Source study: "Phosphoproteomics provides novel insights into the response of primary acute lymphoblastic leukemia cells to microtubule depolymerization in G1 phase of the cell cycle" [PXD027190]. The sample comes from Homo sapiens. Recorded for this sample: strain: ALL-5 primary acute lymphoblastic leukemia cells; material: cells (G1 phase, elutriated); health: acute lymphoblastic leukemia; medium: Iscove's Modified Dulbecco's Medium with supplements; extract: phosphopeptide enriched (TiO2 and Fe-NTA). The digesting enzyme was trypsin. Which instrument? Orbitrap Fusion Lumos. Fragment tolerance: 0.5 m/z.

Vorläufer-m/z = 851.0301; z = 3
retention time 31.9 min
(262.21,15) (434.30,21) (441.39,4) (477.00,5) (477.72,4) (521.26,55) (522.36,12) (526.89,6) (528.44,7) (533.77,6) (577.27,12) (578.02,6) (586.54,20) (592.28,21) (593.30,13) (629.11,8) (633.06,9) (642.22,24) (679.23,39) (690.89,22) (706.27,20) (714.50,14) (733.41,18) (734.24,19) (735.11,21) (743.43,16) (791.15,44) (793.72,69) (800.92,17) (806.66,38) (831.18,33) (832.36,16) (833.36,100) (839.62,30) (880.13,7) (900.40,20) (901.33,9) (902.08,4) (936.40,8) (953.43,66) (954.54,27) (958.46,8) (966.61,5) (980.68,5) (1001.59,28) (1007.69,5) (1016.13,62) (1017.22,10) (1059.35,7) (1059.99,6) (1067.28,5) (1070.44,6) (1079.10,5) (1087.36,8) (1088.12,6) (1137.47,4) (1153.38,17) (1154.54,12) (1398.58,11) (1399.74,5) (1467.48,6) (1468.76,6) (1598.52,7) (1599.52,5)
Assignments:
y2 +SR	262.21
y4 +GD	434.30
y5 +S	521.26
y6 +A	592.28
y7 +N	706.27
y9 +C(cam)S	953.43
y10(2+) +L	533.77
y11 +S	1153.38
y11(2+)	577.27
y12(2+) +E	642.22
b3 +(tmt)-GPG	441.39
b4 +S	528.44
b5 +W	714.50
b6 +W	900.40
b7 +T	1001.59
b10 +S(ph)TE	1398.58
b11(2+) +S	743.43
b12 +L	1598.52
b13(2+) +C(cam)	880.13
b15(2+) +SN	980.68
b16(2+) +A	1016.13
b17(2+) +S	1059.35
y9-NH3	936.40
y12-H2O(2+)	633.06
b8-H3PO4	1070.44
b9-H3PO4(2+)	586.54
b10-H2O(2+)	690.89
b11-H2O(2+)	734.24
b12-H2O(2+)	791.15
b13-H3PO4(2+)	831.18
b18-H2O(2+)	1079.10
y5+i	522.36
b6+i	901.33
y9+i	954.54
y11+i	1154.54
b10+i	1399.74
b12+i	1599.52
Possible identities: {"(tmt)-GPGSWWTS(ph)TESLC(cam)SNASGDSR": "probable, 85%", "(tmt)-GPGSWWTST(ph)ESLC(cam)SNASGDSR": "outside chance, 5%"}
The site of the modification is ambiguous.
Elemental formula: C100[13C]4H157N29[15N]O41PS
Share of listed intensity explained: 60%
Measured neutral mass: 2550.068 Da